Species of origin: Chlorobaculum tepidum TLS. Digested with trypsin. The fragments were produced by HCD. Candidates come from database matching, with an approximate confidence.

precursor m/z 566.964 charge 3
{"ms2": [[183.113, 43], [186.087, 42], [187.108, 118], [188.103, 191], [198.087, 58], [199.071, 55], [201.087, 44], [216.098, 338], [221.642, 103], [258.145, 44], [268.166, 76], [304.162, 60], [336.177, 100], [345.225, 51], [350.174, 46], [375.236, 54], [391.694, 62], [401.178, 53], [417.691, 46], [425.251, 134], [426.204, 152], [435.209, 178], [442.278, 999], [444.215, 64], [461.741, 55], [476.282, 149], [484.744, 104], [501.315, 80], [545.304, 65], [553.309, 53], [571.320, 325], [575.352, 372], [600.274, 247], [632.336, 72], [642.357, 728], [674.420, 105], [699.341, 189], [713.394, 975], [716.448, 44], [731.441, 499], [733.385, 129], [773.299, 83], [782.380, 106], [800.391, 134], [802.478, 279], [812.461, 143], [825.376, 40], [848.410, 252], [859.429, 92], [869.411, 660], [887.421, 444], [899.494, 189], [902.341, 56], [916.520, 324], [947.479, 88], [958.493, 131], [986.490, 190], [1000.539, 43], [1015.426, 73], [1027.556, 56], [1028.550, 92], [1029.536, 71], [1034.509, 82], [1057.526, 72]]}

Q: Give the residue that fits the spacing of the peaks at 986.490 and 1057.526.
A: The match is alanine (A): gap 71.036, residue mass 71.037.

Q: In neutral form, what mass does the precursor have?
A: 1697.870 Da, found by subtracting 1.00728 from the m/z and multiplying the difference by 3.

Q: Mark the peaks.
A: 345.225 y3, 442.278 y4, 221.642 y4++, 571.320 y5, 642.357 y6, 713.394 y7, 812.461 y8, 899.494 y9, 1000.539 y10, 600.274 b6, 699.341 b7, 350.174 b7++, 800.391 b8, 887.421 b9, 444.215 b9++, 986.490 b10, 1057.526 b11, 425.251 y4-NH3, 553.309 y5-H2O, 782.380 b8-H2O, 391.694 b8-H2O++, 869.411 b9-H2O, 435.209 b9-H2O++, 484.744 b10-H2O++, 216.098 a3, 859.429 a9, 958.493 a10, 1029.536 a11, 187.108 int(SV), 201.087 int(AE), 258.145 int(SVA), 268.166 int(PAV)

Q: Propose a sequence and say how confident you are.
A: AGDRAEVTSVAAEPAVR
Assignment confidence: 99%
Other contenders: -

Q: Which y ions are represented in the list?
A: y3, y4, y5, y6, y7, y8, y9 and y10.

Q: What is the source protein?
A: Ferrous iron transport protein A (feoA-2, Q8KGB1), residues 8 to 24.

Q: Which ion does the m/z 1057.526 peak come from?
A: Ion b11 is the peak at m/z 1057.526: the first 11 residues (AGDRAEVTSVA), charge 1+.

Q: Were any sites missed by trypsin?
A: 1, C-terminal to R4.